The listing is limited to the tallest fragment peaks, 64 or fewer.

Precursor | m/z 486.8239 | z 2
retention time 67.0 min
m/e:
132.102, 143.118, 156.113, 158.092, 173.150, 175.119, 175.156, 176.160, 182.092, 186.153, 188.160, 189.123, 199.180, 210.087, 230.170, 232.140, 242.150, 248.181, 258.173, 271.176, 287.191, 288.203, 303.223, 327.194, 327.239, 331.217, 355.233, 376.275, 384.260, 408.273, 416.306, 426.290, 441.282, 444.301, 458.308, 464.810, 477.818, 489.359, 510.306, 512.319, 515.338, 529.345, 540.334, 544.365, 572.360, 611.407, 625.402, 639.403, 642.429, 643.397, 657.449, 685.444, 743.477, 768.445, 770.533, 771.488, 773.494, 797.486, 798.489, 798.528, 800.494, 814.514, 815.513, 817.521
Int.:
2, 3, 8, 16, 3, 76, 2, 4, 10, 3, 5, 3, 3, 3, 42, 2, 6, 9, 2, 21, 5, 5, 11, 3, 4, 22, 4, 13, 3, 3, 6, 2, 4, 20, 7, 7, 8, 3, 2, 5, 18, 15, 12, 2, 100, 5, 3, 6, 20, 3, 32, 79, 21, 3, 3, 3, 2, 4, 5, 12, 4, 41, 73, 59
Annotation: y1 = 175.119 | y2 = 288.203 | y4 = 458.308 | y5 = 529.345 | y6 = 642.429 | b1 = 331.217 | b2 = 444.301 | b3 = 515.338 | b4 = 572.360 | b5 = 685.444 | b6 = 798.528 | y1-NH3 = 158.092 | y2-NH3 = 271.176 | y3-NH3 = 384.260 | y4-NH3 = 441.282 | y5-NH3 = 512.319 | y6-NH3 = 625.402 | b2-H2O = 426.290 | a1 = 303.223 | a2 = 416.306 | a4 = 544.365 | a5 = 657.449 | a6 = 770.533 | precursor-H2O 2+ = 477.818 | IAG internal = 242.150 | IAGL internal = 355.233 | tag ion = 230.170
Putative IDs:
* (tmt)-TIAGLLR 0.99
Modifications: a TMT 6/10/11-plex tag on the N-terminus
Elemental formula: C41[13C]4H82N11[15N]O11
Monoisotopic mass: 971.6331 Da
Matched intensity: 61%
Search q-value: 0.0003
From protein: EG:86E4.5 protein (Ocrl, O46094)
Species: Drosophila melanogaster
Measured neutral mass: 971.633 Da
Residues whose order the peaks leave open: none

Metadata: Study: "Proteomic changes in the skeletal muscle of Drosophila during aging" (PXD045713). Sample species: Drosophila melanogaster. Protein cleavage by trypsin. Mass spectrometer Orbitrap Fusion, fragmentation HCD.